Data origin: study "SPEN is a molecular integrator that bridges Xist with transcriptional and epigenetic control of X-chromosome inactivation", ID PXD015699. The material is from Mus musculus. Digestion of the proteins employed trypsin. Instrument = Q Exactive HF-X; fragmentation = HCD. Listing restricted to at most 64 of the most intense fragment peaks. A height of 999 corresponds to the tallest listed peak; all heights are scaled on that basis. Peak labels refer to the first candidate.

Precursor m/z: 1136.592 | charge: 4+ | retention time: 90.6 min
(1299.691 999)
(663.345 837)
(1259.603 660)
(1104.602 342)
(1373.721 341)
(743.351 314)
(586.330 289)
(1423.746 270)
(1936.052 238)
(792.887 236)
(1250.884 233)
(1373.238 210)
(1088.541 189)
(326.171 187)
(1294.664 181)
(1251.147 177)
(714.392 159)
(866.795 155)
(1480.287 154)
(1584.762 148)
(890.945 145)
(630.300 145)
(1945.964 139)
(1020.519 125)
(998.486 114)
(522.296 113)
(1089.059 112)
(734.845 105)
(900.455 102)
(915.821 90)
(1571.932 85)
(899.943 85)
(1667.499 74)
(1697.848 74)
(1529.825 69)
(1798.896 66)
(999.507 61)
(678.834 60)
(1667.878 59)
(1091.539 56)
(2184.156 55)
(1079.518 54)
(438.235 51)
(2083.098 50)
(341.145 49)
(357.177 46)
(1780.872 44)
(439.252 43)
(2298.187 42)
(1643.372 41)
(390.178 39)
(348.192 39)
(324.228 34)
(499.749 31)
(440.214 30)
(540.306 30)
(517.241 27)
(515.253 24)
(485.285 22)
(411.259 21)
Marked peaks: {"438.24": "y3 +YQK", "663.35": "y5 +PQ", "734.85": "y13++", "1088.54": "y19++", "1299.69": "y23++", "866.80": "y23+++", "1373.24": "y24++ +F", "915.82": "y24+++", "1423.75": "y25++ +T", "1480.29": "y26++ +I", "1529.83": "y27++ +V", "357.18": "b3 +IDQ", "998.49": "b8", "499.75": "b8++", "1259.60": "b10 +FN", "630.30": "b10++", "678.83": "b11++ +P", "743.35": "b12++ +E", "1584.76": "b13 +V", "792.89": "b13++", "1697.85": "b14 +I", "1798.90": "b15 +T", "899.94": "b15++", "1945.96": "b16 +F", "1780.87": "b15-H2O", "890.95": "b15-H2O++", "324.23": "PII internal", "326.17": "PEV internal", "341.15": "NPE internal", "390.18": "QFN internal", "439.25": "PEVI internal", "440.21": "NPEV internal", "517.24": "PQYQ internal", "540.31": "PEVIT internal"}
Interpretation: IDQLDREQFNPEVITFPIIVHFGIRPAQLSYAGDPQYQK
Estimated probability: 0.90
Calculated monoisotopic mass: 4542.3336 Da
Explained intensity: 65%
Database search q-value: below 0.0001
Precursor neutral mass: 4542.339 Da